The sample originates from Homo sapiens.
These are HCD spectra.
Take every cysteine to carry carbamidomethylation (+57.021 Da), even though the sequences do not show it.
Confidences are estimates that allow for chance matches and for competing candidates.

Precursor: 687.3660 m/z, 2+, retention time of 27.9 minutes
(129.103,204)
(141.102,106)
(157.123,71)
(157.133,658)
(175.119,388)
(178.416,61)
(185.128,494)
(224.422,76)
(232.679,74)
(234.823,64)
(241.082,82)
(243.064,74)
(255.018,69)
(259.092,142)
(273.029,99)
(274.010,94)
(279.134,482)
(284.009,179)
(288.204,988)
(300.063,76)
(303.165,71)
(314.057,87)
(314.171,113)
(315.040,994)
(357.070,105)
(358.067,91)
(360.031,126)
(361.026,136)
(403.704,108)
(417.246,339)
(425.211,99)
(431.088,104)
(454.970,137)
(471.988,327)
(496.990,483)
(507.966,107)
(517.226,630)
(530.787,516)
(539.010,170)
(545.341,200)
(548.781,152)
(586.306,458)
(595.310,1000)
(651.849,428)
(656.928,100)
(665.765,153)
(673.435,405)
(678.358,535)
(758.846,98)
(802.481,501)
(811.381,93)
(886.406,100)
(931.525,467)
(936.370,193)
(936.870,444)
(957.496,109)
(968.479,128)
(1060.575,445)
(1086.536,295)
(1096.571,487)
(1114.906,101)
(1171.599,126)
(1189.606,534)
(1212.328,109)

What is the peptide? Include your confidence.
{"ALEEEEKKELR": "99%"}

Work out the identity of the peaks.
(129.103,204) none
(141.102,106) none
(157.123,71) none
(157.133,658) a2
(175.119,388) y1
(178.416,61) none
(185.128,494) b2
(224.422,76) none
(232.679,74) none
(234.823,64) none
(241.082,82) int. EE-H2O
(243.064,74) none
(255.018,69) none
(259.092,142) int. EE
(273.029,99) none
(274.010,94) none
(279.134,482) none
(284.009,179) none
(288.204,988) y2
(300.063,76) none
(303.165,71) none
(314.057,87) none
(314.171,113) b3
(315.040,994) none
(357.070,105) none
(358.067,91) none
(360.031,126) none
(361.026,136) none
(403.704,108) none
(417.246,339) y3
(425.211,99) b4-H2O
(431.088,104) none
(454.970,137) none
(471.988,327) none
(496.990,483) none
(507.966,107) none
(517.226,630) none
(530.787,516) y8^2+
(539.010,170) none
(545.341,200) y4
(548.781,152) none
(586.306,458) y9-H2O^2+
(595.310,1000) y9^2+
(651.849,428) y10^2+
(656.928,100) none
(665.765,153) none
(673.435,405) y5
(678.358,535) precursor-H2O^2+
(758.846,98) none
(802.481,501) y6
(811.381,93) b7-H2O
(886.406,100) none
(931.525,467) y7
(936.370,193) none
(936.870,444) none
(957.496,109) b8
(968.479,128) none
(1060.575,445) y8
(1086.536,295) b9
(1096.571,487) none
(1114.906,101) none
(1171.599,126) y9-H2O
(1189.606,534) y9
(1212.328,109) none

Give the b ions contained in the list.
b2, b3, b8 and b9.

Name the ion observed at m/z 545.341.
The signal at m/z 545.341 corresponds to y4, namely the last 4 residues (KELR), charge 1+.